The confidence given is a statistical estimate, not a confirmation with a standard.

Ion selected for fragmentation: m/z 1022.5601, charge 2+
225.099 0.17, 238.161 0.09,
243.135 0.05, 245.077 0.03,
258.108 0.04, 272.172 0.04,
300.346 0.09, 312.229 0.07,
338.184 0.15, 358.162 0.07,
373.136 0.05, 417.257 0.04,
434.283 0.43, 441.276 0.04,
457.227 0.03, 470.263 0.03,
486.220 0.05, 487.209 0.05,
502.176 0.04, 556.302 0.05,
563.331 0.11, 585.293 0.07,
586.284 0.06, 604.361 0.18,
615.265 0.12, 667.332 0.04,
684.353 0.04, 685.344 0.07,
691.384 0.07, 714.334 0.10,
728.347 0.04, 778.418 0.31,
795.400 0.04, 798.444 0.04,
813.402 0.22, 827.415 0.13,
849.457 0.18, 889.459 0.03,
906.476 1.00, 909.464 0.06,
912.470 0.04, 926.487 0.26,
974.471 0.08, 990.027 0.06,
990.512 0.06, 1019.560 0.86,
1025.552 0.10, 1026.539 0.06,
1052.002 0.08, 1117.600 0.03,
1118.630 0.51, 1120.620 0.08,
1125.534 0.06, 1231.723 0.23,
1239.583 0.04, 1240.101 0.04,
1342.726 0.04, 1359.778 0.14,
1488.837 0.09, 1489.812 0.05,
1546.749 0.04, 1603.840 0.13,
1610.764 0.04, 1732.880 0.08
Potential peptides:
1) VVIEDEQLVLGASQEPVGR[+6.0201] (prob. 99%)
Mods: a heavy SILAC label on R19 | Calculated mass: 2043.0944 Da | Precursor error: +5.5 ppm | Matched intensity: 75% | Protein match: Twinfilin-2 (TWF2, Q6IBS0) | Location: 30-48 | Species: Homo sapiens
Ion assignments: y2 238.16 | int IE 243.14 | int ED 245.08 | int EQ 258.11 | b3 312.23 | int IED 358.16 | int DEQ 373.14 | y4-NH3 417.26 | y4 434.28 | b4 441.28 | int VIED 457.23 | int EQLV 470.26 | int DEQL 486.22 | int IEDE 487.21 | b5 556.30 | y5 563.33 | b6-H2O 667.33 | b6 685.34 | y6 691.38 | y7 778.42 | b7-H2O 795.40 | b7 813.40 | y8 849.46 | y9-NH3 889.46 | y9 906.48 | b8-NH3 909.46 | b8 926.49 | y10 1019.56 | b9 1025.55 | y11 1118.63 | b10-H2O 1120.62 | y12 1231.72 | y13-NH3 1342.73 | y13 1359.78 | y14 1488.84 | y15 1603.84 | y16 1732.88

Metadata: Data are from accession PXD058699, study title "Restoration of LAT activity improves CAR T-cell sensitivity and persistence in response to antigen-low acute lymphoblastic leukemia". This sample is of Homo sapiens origin. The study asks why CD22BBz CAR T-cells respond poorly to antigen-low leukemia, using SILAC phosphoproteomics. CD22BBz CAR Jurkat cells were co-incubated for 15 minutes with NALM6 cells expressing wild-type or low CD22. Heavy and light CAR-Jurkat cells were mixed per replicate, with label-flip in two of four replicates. Experimental condition: strain: Jurkat (CD22BBz CAR clone) co-incubated with NALM6; material: cells; time: 15 min co-incubation; extract: phosphopeptides (TiO2 and Fe-NTA enrichment); fraction: high pH fraction 11. The digestion used trypsin. The spectra come from Q Exactive HF-X, and fragmentation was by HCD.